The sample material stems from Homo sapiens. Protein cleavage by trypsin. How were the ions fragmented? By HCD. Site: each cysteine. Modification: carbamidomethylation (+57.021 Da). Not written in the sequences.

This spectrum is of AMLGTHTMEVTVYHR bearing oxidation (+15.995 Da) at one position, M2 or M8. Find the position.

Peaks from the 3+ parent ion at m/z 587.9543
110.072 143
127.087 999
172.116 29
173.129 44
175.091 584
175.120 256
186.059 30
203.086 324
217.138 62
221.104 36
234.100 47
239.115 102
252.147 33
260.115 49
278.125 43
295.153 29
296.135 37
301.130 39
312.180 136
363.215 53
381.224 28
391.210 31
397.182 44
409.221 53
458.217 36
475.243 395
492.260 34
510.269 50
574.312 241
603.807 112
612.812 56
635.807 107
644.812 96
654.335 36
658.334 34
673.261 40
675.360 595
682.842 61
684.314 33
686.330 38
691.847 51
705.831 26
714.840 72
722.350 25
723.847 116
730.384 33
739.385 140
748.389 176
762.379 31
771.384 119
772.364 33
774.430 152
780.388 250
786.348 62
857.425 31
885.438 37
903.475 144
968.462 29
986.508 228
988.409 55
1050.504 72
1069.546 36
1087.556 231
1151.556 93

The answer is M8, corresponding to AMLGTHTM[Oxidation]EVTVYHR. Putting the modification on M8 matches b(2) at 203.086, y(12)++ at 723.847 and y(13)++ at 780.388; putting it on M2 does not.

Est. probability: 0.99
Labelled peaks: 175.120 [y(1)]; 312.180 [y(2)]; 475.243 [y(3)]; 574.312 [y(4)]; 675.360 [y(5)]; 774.430 [y(6)]; 903.475 [y(7)]; 1050.504 [y(8)]; 1151.556 [y(9)]; 644.812 [y(10)++]; 723.847 [y(12)++]; 780.388 [y(13)++]; 203.086 [b(2)]; 295.153 [y(2)-NH3]; 458.217 [y(3)-NH3]; 658.334 [y(5)-NH3]; 986.508 [y(8)-CH4SO]; 1087.556 [y(9)-CH4SO]; 612.812 [y(10)-CH4SO++]; 635.807 [y(10)-H2O++]; 686.330 [y(11)-H2O++]; 691.847 [y(12)-CH4SO++]; 714.840 [y(12)-H2O++]; 748.389 [y(13)-CH4SO++]; 771.384 [y(13)-H2O++]; 175.091 [a(2)]; 221.104 [TH-H2O internal]; 239.115 [TH internal]; 278.125 [GTH-H2O internal]; 296.135 [GTH internal]; 301.130 [YH internal]; 397.182 [GTHT internal]; 409.221 [LGTH internal]; 110.072 [imm H]